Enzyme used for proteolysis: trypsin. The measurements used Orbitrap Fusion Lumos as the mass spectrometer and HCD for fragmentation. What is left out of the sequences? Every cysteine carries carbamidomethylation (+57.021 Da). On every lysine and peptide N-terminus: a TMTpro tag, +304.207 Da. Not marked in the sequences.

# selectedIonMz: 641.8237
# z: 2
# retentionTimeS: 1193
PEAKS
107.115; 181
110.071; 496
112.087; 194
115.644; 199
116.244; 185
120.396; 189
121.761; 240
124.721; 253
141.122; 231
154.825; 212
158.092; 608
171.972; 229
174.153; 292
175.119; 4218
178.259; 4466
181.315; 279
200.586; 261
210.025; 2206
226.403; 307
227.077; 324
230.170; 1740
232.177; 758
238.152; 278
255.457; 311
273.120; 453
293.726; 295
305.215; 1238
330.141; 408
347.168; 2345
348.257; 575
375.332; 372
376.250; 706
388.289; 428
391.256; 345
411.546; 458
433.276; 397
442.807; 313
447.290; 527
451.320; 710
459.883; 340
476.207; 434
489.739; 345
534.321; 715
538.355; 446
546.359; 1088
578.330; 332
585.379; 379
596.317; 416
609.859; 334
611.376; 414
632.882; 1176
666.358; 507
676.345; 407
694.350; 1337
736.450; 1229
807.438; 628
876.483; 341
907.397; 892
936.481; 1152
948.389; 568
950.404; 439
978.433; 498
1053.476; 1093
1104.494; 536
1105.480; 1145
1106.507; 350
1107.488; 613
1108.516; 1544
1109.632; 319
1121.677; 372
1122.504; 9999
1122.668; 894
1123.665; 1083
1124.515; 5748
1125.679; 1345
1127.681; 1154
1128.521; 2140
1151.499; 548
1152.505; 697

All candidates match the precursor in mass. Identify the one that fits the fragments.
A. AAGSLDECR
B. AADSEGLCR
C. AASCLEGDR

AASCLEGDR, option C.

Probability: 99%
Peak identities: 175.12 y1+, 347.17 y3+, 476.21 y4+, 907.40 y8+, 376.25 b1+, 447.29 b2+, 534.32 b3+, 694.35 b4+, 807.44 b5+, 936.48 b6+, 1108.52 b8+, 158.09 y1-NH3+, 273.12 y2-NH3+, 330.14 y3-NH3+, 676.35 b4-H2O+, 348.26 a1+, 666.36 a4+, 112.09 immonium R-NH3, 305.22 intact tag